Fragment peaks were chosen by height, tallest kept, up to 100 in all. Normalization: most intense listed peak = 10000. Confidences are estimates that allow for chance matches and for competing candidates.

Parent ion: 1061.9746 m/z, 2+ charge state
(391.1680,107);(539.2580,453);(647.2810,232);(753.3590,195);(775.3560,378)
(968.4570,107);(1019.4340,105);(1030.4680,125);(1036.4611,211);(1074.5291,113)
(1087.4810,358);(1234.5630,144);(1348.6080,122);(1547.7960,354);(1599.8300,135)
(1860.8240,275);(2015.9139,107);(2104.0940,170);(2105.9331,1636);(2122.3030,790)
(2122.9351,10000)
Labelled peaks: 539.2580 y4; 753.3590 y6; 1030.4680 y8; 1087.4810 y9; 1234.5630 y10; 1348.6080 y11; 1860.8240 y15; 391.1680 b3; 647.2810 b5; 775.3560 b6; 1036.4611 b8; 1019.4340 b8-NH3; 2122.9351 precursor
Match: FDQQQQNFGNYDVNYSR
Estimated confidence: 90%
Calculated monoisotopic mass: 2121.9140 Da | Error: +9.7 ppm | Intensity explained: 79% | Bonds covered: 9 of 16 | Residues whose order the peaks leave open: F1-D2, N10-Y11, D12-V13, N14-R17

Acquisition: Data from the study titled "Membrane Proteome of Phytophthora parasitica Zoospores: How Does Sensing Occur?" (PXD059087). The sample was sourced from Phytophthora nicotianae. Experimental condition: material: zoospore flagella membrane fraction; time: zoospore stage; medium: V8 liquid medium, then 2% water agar for 7 days, zoospores released in water; extract: membrane-enriched (Mem-PER), SDS-PAGE gel band in-gel tryptic digest. The peptides result from digestion with trypsin. Which instrument? timsTOF Pro.